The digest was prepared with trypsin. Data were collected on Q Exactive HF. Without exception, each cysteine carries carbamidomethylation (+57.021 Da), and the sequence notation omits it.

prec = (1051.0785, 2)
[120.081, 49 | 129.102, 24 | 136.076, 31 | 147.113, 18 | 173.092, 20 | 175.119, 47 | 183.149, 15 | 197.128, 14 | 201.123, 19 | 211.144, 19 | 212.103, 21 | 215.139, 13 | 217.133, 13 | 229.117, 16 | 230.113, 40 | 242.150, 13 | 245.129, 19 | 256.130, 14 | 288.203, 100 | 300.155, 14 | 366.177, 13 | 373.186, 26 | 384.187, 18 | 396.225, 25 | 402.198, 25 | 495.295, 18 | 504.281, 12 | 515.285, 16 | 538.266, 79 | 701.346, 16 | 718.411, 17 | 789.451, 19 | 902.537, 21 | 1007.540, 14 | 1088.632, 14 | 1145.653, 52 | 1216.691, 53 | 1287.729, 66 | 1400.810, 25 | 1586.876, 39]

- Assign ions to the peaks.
  173.092 is b2, 175.119 is y1, 197.128 is TI-H2O internal, 201.123 is DI-CO internal, 212.103 is TQ-H2O internal, 215.139 is TI internal, 229.117 is DI internal, 230.113 is TQ internal, 242.150 is QI internal, 256.130 is b3-H2O, 288.203 is y2, 300.155 is IGE internal, 384.187 is b4-H2O, 402.198 is b4, 504.281 is y4, 515.285 is b5, 701.346 is b7, 718.411 is y6, 789.451 is y7, 902.537 is y8, 1088.632 is y10, 1145.653 is y11, 1216.691 is y12, 1287.729 is y13, 1400.810 is y14, 1586.876 is y16

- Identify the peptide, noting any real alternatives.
  ATTQIGEIAAGSVLATITDIR
P(correct): 99%

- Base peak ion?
  The peak at m/z 288.203 is y2: the last 2 residues (IR), charge 1+.